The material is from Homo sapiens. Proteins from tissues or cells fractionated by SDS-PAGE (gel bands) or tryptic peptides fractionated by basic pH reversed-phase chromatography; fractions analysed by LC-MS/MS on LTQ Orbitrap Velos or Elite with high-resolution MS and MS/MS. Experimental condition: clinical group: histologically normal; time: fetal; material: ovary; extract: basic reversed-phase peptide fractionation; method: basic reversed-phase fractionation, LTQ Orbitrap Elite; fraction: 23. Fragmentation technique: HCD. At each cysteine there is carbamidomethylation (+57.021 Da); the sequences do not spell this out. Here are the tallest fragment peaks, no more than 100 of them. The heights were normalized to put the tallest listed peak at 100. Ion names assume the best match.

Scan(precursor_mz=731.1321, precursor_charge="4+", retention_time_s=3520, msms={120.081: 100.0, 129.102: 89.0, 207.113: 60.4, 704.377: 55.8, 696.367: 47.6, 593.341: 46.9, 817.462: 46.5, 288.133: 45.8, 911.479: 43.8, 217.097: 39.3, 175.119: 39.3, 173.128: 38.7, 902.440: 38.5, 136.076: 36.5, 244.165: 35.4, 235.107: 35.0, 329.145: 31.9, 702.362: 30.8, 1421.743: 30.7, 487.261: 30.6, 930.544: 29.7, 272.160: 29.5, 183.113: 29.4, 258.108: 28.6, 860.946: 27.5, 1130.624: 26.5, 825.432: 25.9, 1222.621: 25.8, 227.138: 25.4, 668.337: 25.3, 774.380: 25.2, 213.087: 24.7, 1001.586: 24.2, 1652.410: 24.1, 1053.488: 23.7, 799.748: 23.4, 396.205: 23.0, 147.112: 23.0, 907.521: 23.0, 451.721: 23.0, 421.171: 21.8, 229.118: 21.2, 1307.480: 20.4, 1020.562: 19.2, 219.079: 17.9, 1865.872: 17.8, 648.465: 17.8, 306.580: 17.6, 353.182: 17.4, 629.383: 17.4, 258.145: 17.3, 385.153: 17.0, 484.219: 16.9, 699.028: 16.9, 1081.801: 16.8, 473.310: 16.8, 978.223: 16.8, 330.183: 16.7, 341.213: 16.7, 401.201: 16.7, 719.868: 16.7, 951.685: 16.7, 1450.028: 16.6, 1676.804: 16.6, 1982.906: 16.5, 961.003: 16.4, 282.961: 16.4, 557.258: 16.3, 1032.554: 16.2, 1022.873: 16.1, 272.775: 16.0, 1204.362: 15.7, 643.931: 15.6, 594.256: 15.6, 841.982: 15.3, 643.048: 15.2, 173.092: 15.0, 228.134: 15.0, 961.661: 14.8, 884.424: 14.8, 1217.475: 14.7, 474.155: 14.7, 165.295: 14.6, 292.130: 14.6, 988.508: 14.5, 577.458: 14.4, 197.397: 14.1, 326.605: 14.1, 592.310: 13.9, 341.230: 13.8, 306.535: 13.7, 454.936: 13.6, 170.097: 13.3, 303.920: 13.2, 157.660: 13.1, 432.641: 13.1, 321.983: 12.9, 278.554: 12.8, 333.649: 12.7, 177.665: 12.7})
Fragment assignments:
120.081: immonium F
129.102: y1-H2O
207.113: a2
704.377: y6
696.367: PKDQQV internal
817.462: y7
288.133: b3-H2O
911.479: y16 2+
217.097: b2-H2O
902.440: b8
136.076: immonium Y
244.165: y2
235.107: b2
329.145: QEA internal
702.362: y12-H2O 2+
1421.743: y12
930.544: y8
272.160: VTA internal
860.946: y15 2+
1130.624: y10
825.432: y14 2+
227.138: y2-NH3
774.380: b7
1001.586: y9
147.112: y1
451.721: b8 2+
421.171: EYQ internal
473.310: y4
401.201: TAVE internal
961.003: y17 2+
884.424: b8-H2O
592.310: b11-H2O 2+
Peptide matches:
  FSAPKDQQVVTAVEYQEAILACKTPK | 0.99
Error: -0.4 ppm | Backbone bonds with an ion: 16 of 25 | Observed mass: 2920.499 Da